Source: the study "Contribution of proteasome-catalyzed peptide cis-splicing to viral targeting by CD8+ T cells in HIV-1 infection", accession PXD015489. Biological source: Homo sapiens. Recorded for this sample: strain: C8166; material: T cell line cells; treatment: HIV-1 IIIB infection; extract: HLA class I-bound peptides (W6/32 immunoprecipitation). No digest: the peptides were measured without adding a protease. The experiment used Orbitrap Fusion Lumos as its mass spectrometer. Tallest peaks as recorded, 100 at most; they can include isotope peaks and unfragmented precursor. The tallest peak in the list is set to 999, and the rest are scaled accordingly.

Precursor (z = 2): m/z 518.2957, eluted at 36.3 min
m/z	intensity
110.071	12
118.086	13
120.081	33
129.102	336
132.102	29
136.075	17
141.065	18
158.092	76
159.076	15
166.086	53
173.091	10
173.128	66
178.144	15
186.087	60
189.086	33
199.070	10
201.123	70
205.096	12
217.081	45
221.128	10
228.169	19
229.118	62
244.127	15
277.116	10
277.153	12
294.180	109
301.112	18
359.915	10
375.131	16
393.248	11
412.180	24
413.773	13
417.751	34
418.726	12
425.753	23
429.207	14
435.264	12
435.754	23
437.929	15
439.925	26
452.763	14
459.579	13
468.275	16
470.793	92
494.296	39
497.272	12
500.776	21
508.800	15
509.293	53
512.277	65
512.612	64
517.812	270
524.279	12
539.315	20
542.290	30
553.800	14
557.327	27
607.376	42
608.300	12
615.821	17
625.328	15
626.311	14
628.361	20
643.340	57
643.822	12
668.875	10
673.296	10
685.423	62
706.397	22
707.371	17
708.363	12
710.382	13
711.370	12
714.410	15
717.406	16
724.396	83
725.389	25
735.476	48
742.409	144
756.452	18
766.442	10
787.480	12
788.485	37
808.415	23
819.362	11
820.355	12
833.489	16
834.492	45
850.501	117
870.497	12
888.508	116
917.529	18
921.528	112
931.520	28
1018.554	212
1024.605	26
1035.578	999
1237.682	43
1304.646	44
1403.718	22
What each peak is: 166.09: y1, 294.18: y2, 393.25: y3, 494.30: y4, 607.38: y5, 735.48: y6, 850.50: y7, 425.75: y7++, 921.53: y8, 186.09: b2, 301.11: b3, 429.21: b4, 542.29: b5, 643.34: b6, 742.41: b7, 870.50: b8, 435.75: b8++, 277.15: y2-NH3, 452.76: y8-NH3++, 412.18: b4-NH3, 524.28: b5-H2O, 625.33: b6-H2O, 626.31: b6-NH3, 724.40: b7-H2O, 725.39: b7-NH3, 158.09: a2, 714.41: a7, 509.29: precursor-H2O++, 1035.58: precursor, 120.08: F immonium
Matches:
1. NADKLTVKF - 99%
Molecular formula: C47H78N12O14
Monoisotopic mass: 1034.5760 Da
Error: +0.8 ppm
Bonds covered: 8 of 8
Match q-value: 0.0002
From protein: HEAT repeat-containing protein 1 (HEATR1, Q9H583)
Protein positions: 1568-1576